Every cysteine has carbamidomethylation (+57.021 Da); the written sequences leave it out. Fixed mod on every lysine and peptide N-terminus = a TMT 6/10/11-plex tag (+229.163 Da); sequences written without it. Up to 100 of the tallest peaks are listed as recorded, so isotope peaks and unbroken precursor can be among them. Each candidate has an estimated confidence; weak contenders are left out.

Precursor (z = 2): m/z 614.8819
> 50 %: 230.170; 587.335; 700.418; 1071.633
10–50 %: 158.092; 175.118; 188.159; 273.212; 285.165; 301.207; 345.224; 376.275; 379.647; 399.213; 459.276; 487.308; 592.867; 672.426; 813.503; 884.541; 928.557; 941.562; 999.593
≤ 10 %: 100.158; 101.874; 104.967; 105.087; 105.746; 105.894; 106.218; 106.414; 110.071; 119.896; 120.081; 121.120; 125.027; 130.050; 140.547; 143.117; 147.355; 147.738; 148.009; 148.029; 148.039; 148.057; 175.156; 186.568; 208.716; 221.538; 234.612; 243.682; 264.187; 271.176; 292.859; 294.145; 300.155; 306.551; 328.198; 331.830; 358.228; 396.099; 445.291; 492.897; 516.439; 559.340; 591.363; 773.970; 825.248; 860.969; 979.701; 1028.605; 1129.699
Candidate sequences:
#1 AGTQLLAGLR, confident, 99%
Theoretical neutral mass: 1227.7502 Da; Precursor error: -0.8 ppm; Intensity explained: 50%; Backbone bonds with an ion: 9 of 9; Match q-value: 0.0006; Taxon: Mus musculus; Measured neutral mass: 1227.749 Da; Order taken from the database: none
Ions assigned:
  175.118 y1
  345.224 y3
  928.557 y9
  301.207 b1
  358.228 b2
  459.276 b3
  587.335 b4
  700.418 b5
  813.503 b6
  884.541 b7
  941.562 b8
  158.092 y1-NH3
  271.176 y2-NH3
  328.198 y3-NH3
  273.212 a1
  559.340 a4
  672.426 a5
  230.170 whole tag

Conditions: Source species: Mus musculus. The sample: strain: C57BL/6J; genotype: wild type. Protein digestion was performed with trypsin. The mass spectrometer used for acquisition was Orbitrap Fusion Lumos.